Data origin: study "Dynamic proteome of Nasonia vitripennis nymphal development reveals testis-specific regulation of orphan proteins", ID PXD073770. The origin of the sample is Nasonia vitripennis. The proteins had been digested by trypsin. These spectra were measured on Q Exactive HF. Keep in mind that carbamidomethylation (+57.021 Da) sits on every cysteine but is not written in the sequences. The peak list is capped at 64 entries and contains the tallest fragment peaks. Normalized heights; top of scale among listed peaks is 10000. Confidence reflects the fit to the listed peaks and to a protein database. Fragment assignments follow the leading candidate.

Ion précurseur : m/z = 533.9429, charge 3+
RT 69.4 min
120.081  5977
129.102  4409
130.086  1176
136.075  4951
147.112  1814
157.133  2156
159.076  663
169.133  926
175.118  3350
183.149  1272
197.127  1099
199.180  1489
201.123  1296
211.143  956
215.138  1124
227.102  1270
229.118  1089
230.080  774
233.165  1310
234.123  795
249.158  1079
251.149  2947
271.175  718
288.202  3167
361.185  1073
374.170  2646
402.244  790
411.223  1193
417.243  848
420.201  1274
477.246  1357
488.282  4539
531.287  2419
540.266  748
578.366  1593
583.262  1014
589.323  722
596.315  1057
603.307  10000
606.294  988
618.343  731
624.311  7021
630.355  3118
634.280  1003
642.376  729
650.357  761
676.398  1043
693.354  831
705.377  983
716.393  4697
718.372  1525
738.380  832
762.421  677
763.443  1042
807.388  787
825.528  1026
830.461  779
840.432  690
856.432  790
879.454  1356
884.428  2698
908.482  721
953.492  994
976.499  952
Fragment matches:
- 175.118: y1 +R
- 288.202: y2 +I
- 417.243: y3 +E
- 488.282: y4 +A
- 603.307: y5 +D
- 716.393: y6 +I
- 879.454: y7 +Y
- 976.499: y8 +P
- 251.149: b2 +LH
- 477.246: b4 +PE
- 624.311: b5 +F
- 361.185: b6++ +P
- 884.428: b7 +Y
- 271.175: y2-NH3
- 596.315: a5
- 856.432: a7
- 201.123: internal ID-CO
- 227.102: internal PE
- 229.118: internal ID
- 374.170: internal PEF
- 634.280: internal PEFPY
- 120.081: imm. F
- 136.075: imm. Y
Proposed sequence: LHPEFPYIDAEIR
Conf.: almost certain, 99%
Modified residues: none
Precursor mass error: -1.5 ppm
Share of listed intensity explained: 57%
Cleavages seen: 10 of 12
Protein's organism: Nasonia vitripennis
Residues whose order the peaks leave open: L1-H2, P3-E4